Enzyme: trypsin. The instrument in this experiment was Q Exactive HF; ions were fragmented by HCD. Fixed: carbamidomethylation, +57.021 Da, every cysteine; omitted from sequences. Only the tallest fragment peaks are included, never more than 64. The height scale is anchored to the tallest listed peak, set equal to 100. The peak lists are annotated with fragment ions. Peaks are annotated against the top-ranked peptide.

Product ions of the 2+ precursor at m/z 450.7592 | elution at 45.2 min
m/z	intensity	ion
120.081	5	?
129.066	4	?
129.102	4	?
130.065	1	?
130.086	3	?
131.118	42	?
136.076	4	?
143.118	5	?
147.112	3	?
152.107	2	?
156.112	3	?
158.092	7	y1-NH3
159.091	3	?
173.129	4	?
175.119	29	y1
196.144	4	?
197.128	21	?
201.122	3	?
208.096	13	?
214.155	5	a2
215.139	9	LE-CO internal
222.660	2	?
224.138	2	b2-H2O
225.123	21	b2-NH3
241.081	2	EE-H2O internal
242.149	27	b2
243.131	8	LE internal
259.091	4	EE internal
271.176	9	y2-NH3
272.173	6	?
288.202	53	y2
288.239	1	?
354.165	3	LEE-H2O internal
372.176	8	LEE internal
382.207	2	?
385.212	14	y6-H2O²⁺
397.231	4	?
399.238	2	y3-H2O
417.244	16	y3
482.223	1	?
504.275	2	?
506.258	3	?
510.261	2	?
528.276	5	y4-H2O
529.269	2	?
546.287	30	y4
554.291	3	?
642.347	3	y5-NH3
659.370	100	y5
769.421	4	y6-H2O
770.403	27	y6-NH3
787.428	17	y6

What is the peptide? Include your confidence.
LQLEELR
Probability correct: 0.99